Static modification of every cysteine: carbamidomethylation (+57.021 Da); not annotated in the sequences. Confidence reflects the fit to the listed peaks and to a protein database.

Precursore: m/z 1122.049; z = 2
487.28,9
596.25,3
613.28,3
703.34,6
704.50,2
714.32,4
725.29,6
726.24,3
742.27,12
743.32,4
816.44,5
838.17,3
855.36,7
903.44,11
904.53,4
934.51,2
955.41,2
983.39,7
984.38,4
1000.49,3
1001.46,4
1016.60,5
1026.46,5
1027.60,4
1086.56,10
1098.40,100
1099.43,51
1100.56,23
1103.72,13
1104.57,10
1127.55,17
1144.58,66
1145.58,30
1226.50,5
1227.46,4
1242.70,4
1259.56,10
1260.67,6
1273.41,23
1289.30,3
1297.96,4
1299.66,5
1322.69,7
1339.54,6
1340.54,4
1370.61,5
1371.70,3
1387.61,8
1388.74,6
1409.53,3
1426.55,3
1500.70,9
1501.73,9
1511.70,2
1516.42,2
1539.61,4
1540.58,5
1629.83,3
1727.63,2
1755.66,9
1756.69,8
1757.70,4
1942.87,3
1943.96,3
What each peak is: b6 (703.34) | b11 (1273.41) | b12 (1387.61) | b12-NH3 (1370.61) | b6+i (704.50) | b12-NH3+i (1371.70) | b12+i (1388.74)
Hits:
  [Acetyl]-EMLTADNLDIDNM[Oxidation]RHKIR (30%)
  DFPTISRSPSGPPAM[Oxidation]DLEGPR (15%)
  [Acetyl]-EMLTADNLDIDNMRH[Oxidation]KIR (5%)
Precursor neutral mass: 2242.083 Da

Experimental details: Material from Homo sapiens was analysed. SILAC-labelled 293T cells transfected with tagged constructs; streptavidin affinity purification; pooled samples on SDS-PAGE, in-gel trypsin digestion; nanoLC C18 reversed phase, Orbitrap Velos Pro, data-dependent Top20 CID. Conditions of this sample: strain: 293T; material: cell lysate; extract: streptavidin affinity purification. The proteins were cleaved with trypsin. MS/MS acquired on LTQ Orbitrap Velos. Fragment masses are of low resolution, good to about 0.5 m/z.